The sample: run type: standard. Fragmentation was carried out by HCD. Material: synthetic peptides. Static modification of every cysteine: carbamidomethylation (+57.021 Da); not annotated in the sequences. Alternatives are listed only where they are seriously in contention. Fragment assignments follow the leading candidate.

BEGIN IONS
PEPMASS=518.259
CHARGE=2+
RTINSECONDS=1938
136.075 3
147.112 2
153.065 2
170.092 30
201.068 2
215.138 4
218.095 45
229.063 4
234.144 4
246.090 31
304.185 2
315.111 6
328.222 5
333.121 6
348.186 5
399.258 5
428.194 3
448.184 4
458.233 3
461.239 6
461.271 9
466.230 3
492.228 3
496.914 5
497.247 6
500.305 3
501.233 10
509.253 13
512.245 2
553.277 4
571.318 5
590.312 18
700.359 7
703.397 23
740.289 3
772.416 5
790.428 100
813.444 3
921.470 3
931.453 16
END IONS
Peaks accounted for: 147.112: y(1) +K | 234.144: y(2) +S | 348.186: y(3) +N | 461.271: y(4) +L | 590.312: y(5) +E | 703.397: y(6) +L | 790.428: y(7) +S | 921.470: y(8) +M | 461.239: y(8)^2 | 246.090: b(2) +NM | 333.121: b(3) +S | 772.416: y(7)-H2O | 229.063: b(2)-NH3 | 315.111: b(3)-H2O | 428.194: b(4)-H2O | 218.095: a(2) | 509.253: prec-H2O^2
Interpretation: NMSLELNSK (very strong)
Modifications: none
Calculated mass: 1034.5066 Da
Bond coverage: 8 of 8